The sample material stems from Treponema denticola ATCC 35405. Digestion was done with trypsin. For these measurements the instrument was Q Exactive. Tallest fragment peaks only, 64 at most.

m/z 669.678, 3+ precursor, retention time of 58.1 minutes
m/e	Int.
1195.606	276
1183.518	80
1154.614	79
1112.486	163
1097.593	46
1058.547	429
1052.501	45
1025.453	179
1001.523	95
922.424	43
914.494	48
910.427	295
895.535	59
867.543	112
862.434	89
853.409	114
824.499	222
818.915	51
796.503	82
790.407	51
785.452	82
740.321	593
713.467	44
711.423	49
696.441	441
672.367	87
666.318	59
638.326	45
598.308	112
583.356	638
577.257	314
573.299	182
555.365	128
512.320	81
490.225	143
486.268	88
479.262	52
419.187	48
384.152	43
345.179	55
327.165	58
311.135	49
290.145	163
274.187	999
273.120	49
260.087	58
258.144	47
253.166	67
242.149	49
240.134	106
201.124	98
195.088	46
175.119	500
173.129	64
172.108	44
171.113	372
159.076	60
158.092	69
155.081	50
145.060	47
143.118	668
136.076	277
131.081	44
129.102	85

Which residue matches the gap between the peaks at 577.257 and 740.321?
Difference 163.064, in line with tyrosine (Y) (residue mass 163.063).

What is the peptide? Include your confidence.
LRELAIQASN[Deamidated]GIYSAEDR - 99%

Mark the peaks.
131.081 = internal AS-CO, 136.076 = Imm-Y, 143.118 = internal GI-CO, 158.092 = y1-NH3, 159.076 = internal AS, 171.113 = internal GI, 175.119 = y1, 242.149 = internal IQ, 253.166 = b2-NH3, 260.087 = internal SN[Deamidated]G, 273.120 = y2-NH3, 290.145 = y2, 419.187 = y3, 490.225 = y4, 512.320 = b4, 555.365 = a5, 577.257 = y5, 583.356 = b5, 696.441 = b6, 740.321 = y6, 796.503 = a7, 824.499 = b7, 853.409 = y7, 867.543 = a8, 895.535 = b8, 910.427 = y8, 1025.453 = y9, 1097.593 = b10, 1112.486 = y10, 1154.614 = b11, 1183.518 = y11

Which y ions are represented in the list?
y1, y2, y3, y4, y5, y6, y7, y8, y9, y10 and y11.

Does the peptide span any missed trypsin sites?
The count is 1, after R2.